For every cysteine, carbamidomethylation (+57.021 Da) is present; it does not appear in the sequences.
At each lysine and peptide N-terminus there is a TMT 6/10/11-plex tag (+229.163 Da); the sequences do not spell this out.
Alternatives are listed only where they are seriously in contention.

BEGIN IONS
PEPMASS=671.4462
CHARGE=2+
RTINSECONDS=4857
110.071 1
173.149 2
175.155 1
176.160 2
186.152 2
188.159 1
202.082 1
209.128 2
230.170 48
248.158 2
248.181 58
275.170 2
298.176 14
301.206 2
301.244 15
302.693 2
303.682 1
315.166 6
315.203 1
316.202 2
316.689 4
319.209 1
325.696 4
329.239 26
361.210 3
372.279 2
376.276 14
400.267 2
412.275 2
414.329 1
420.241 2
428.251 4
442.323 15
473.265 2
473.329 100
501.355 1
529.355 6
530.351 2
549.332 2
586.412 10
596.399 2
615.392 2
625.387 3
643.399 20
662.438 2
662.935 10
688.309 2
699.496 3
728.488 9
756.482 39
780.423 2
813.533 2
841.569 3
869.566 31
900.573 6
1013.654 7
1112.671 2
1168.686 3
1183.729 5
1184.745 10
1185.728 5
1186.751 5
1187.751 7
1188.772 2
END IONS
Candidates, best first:
* VINSLLPK | 60%
* VNISLLPK | 15%
* anything else | 25%
Two adjacent residues could be the other way round.
Assigned peaks, taking the likeliest candidate: 376.276 is y1; 473.329 is y2; 586.412 is y3; 699.496 is y4; 900.573 is y6; 1013.654 is y7; 329.239 is b1; 442.323 is b2; 643.399 is b4; 756.482 is b5; 869.566 is b6; 625.387 is b4-H2O; 301.244 is a1; 414.329 is a2; 728.488 is a5; 841.569 is a6; 662.438 is p-H2O^2; 662.935 is p-NH3^2; 202.082 is NS internal; 315.166 is INS internal; 428.251 is INSL internal; 230.170 is cleaved tag

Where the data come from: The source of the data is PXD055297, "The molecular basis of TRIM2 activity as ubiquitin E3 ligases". Species listed for the study: Homo sapiens and Mus musculus. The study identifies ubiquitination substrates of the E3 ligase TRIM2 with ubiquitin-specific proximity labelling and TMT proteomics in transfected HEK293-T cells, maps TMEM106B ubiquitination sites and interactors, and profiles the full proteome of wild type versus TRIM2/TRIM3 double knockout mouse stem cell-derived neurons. Sample conditions: method: TMT isobaric labelling, high pH reversed-phase fractionation, nanoLC-MS/MS DDA; fraction: fraction 7. Digestion of the proteins employed trypsin. Ion dissociation was performed by HCD.